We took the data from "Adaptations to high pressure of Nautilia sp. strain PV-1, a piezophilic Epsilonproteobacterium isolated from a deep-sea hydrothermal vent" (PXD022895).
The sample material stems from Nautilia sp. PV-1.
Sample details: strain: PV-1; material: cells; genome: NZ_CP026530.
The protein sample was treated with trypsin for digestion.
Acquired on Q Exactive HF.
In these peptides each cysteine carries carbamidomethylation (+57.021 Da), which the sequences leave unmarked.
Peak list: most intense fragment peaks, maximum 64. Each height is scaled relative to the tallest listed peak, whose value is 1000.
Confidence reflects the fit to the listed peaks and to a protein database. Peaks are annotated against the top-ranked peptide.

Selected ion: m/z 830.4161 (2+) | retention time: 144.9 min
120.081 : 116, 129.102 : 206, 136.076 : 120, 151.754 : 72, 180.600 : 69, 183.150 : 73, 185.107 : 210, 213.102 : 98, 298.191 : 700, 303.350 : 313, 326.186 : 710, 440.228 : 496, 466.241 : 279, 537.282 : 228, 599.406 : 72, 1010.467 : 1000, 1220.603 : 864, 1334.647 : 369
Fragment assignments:
y3 +YQR 466.241
y8 1010.467
y10 +PL 1220.603
y11 +N 1334.647
b2 +[+26.0157]-LW 326.186
b3 +N 440.228
b4 +P 537.282
a2 298.191
imm F 120.081
imm Y 136.076
Peptide candidates:
* [+26.0157]-LWNPLPFNADYQR (35%)
Measured neutral mass: 1658.818 Da